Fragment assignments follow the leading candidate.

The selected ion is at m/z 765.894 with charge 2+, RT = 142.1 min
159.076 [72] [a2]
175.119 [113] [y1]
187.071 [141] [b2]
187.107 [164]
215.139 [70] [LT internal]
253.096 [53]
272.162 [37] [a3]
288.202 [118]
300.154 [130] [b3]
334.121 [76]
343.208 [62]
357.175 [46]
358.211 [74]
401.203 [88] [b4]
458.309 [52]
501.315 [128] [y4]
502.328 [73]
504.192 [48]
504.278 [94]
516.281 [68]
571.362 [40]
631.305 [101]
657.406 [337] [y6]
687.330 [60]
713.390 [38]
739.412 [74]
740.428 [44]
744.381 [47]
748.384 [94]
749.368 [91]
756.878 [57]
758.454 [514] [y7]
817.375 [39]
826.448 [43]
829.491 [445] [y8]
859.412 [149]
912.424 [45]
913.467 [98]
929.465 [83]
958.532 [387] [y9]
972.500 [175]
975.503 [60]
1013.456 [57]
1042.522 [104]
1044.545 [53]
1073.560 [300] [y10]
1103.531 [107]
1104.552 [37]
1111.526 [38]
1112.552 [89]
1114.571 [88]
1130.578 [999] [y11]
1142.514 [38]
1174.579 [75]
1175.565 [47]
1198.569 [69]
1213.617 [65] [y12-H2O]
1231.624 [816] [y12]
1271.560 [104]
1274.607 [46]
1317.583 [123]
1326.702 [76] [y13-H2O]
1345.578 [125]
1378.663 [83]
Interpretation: DALTGDEATGVNIVR
Estimated probability: 99%
Monoisotopic mass: 1529.7686 Da; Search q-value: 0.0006; Precursor neutral mass: 1529.773 Da; Order taken from the database: D1-A2, G10-V11, N12-V14

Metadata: Sample source (organism): Schaalia odontolytica. Cells grown 24 h in BHI; SDS boiling, freeze-thaw and washes to purify cell walls; mutanolysin release of cell wall proteins; FASP trypsin digestion; C18 cleanup; nanoLC-MS/MS on Orbitrap Fusion. Sample conditions: material: cell wall; medium: brain heart infusion (BHI) broth; time: 24 h growth; extract: mutanolysin-released cell wall proteins. Cleaved with trypsin. Recorded on Orbitrap Fusion.